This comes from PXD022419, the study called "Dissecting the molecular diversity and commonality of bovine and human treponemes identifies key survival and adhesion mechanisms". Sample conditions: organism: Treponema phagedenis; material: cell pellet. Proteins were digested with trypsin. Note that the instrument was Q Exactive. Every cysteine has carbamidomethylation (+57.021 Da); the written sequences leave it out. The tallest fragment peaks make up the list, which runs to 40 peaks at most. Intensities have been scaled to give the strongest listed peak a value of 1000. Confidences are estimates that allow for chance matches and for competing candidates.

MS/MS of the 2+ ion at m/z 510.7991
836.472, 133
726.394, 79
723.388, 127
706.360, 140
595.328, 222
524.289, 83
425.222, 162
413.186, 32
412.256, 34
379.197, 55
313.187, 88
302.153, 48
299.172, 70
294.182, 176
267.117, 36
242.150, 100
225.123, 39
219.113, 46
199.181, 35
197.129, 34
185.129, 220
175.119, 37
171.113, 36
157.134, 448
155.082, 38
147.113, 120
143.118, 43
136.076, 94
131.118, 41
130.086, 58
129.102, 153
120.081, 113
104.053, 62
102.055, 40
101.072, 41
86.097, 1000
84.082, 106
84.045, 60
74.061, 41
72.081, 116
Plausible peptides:
  ALLQAVMFK (99%)
Mass error: -0.1 ppm | Intensity explained: 86% | Backbone bonds with an ion: 7 of 8 | Precursor neutral mass: 1019.584 Da
Assignments: imm. V at 72.081, imm. Q-17 at 84.045, imm. K-17 at 84.082, imm. L/I at 86.097, imm. Q at 101.072, imm. M at 104.053, imm. F at 120.081, y1-18 at 129.102, y1-17 at 130.086, internal AV-28 at 143.118, y1 at 147.113, a2 at 157.134, internal AV at 171.113, b2 at 185.129, internal LQ at 242.150, y2 at 294.182, internal QAV at 299.172, internal AVM at 302.153, internal LQA at 313.187, internal LQAV at 412.256, y3 at 425.222, y4 at 524.289, y5 at 595.328, y6-17 at 706.360, y6 at 723.388, y7 at 836.472